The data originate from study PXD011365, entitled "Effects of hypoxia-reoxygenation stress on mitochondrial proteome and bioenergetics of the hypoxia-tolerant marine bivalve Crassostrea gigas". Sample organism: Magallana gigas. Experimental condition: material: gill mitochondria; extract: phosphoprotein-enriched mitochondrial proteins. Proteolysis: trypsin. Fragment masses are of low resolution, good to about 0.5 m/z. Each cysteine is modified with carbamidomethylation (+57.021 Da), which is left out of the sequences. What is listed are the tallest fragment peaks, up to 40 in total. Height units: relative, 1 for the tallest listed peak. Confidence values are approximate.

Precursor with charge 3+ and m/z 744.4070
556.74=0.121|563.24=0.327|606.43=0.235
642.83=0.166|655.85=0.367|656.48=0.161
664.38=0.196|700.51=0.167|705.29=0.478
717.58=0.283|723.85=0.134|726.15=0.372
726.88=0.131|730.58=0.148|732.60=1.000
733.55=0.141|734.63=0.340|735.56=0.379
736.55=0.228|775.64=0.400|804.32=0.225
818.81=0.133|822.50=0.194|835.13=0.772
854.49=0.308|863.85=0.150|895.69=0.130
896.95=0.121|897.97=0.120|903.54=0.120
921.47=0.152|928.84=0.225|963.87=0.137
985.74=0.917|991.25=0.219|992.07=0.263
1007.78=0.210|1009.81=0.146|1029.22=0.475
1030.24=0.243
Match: VVIDNLSQKDVVVSATGMLSR, probability 99%
PTMs: none
Calculated monoisotopic mass: 2230.1991 Da
Intensity explained: 49%
Bond coverage: 10 of 20
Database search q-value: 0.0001
Measured neutral mass: 2230.199 Da
Annotated peaks: 556.74 (b(10)^2+) | 563.24 (y(5)) | 606.43 (b(11)^2+) | 655.85 (b(12)^2+) | 664.38 (y(6)) | 705.29 (b(13)^2+) | 735.56 (y(7)) | 736.55 (y(7) isotope) | 775.64 (b(15)-18^2+) | 822.50 (y(8)) | 835.13 (b(16)^2+) | 863.85 (b(17)^2+) | 921.47 (y(9)) | 985.74 (b(19)^2+) | 1029.22 (b(20)^2+)